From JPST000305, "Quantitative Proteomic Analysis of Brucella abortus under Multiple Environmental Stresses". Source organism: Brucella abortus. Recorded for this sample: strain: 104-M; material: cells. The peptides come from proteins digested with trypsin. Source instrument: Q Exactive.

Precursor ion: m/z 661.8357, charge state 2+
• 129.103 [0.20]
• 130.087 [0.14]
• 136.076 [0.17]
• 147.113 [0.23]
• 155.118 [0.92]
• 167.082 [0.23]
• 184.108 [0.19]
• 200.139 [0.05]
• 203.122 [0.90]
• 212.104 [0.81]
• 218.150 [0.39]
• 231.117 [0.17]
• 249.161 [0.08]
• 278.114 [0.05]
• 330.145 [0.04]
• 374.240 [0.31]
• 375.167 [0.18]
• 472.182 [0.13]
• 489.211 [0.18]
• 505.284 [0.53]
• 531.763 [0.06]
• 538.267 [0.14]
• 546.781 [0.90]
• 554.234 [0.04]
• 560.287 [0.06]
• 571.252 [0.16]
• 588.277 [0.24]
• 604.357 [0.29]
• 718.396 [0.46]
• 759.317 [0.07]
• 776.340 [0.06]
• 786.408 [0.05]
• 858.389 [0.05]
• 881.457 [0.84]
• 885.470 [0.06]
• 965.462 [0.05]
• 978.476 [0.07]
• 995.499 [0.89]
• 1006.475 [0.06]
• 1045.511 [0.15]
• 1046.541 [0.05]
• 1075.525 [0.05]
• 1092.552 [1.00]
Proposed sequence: VMPNYNVMGVAK, almost certain
PTMs: none | Formula: C58H95N15O16S2 | Precursor error: +3.5 ppm | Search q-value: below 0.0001 | Observed mass: 1321.657 Da
Peak assignments:
129.103,y1-H2O
130.087,y1-NH3
136.076,immonium Y
147.113,y1
184.108,PN-CO internal
200.139,y2-H2O
203.122,a2
212.104,PN internal
218.150,y2
231.117,b2
278.114,NY internal
374.240,y4
375.167,PNY internal
489.211,PNYN internal
505.284,y5
538.267,y10-NH3++
546.781,y10++
588.277,PNYNV internal
718.396,y7
881.457,y8
978.476,y9-NH3
995.499,y9
1075.525,y10-NH3
1092.552,y10